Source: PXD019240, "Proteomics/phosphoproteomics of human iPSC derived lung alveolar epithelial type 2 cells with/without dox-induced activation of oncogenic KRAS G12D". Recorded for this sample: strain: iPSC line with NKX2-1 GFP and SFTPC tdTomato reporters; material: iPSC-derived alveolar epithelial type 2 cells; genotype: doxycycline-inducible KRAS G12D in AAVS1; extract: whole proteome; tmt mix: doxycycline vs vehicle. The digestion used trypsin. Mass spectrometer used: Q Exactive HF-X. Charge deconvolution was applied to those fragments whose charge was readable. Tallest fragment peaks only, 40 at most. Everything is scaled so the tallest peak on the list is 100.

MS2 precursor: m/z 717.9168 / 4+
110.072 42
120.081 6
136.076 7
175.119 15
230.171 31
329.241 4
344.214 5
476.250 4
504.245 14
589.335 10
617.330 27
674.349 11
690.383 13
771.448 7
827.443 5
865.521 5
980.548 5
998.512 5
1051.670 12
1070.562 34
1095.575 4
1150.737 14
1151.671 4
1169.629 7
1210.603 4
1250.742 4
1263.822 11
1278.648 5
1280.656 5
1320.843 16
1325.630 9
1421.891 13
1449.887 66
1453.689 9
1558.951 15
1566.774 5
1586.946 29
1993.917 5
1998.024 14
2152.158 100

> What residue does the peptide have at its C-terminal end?
Arginine (R)

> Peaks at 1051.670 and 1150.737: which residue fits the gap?
Peak-to-peak difference 99.067; matches valine (V), residue mass 99.068.

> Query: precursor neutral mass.
The neutral mass is 2867.638 Da, from (m/z − 1.00728) × 4.

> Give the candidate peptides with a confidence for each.
1) (tmt)-HVVK(tmt)EVLGEHIVPSDQQQIVR, 99%

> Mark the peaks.
110.072	immonium H
175.119	y1+
230.171	intact tag
771.448	y6+
1051.670	b5+
1070.562	y9+
1150.737	b6+
1169.629	y10+
1263.822	b7+
1320.843	b8+
1421.891	a9+
1449.887	b9+
1558.951	a10+
1586.946	b10+

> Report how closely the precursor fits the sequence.
Error -0.2 ppm vs. calculated m/z 717.9170.